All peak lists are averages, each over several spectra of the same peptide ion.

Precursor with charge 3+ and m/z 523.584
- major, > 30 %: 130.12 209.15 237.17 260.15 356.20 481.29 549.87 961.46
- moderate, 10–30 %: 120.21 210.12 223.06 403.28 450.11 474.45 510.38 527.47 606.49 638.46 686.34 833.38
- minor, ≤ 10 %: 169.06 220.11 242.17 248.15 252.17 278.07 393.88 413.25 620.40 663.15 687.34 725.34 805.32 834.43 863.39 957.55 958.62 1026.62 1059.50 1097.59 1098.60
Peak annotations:
120.21,imm F
130.12,y1-NH3
209.15,a2
220.11,b2-NH3
223.06,b4++
237.17,b2
242.17,y2-H2O
260.15,y2
356.20,b3-H2O
481.29,b9-H3PO4++
510.38,y4
549.87,b10-H3PO4++
606.49,b11-H3PO4++
620.40,y5-H2O
638.46,y5
663.15,b12-H3PO4++
686.34,b7-H3PO4
687.34,b7-H3PO4 M+1
833.38,b8-H3PO4
834.43,b8-H3PO4 M+1
957.55,y8
958.62,y8 M+1
961.46,b9-H3PO4
1026.62,y9-H3PO4
1059.50,b9
1097.59,y10-H3PO4
Assignment: HVHAS[Phospho]GDFQHLLK (99%)
Modifications: phosphorylation on S5
Formula: C67H102N21O21P
Theoretical neutral mass: 1567.7297 Da
Bonds covered: 6 of 12

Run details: The analysed material came from Zea mays. Spectra were acquired by HCD fragmentation. Fragments were measured at unit resolution, so match them within 0.5 m/z.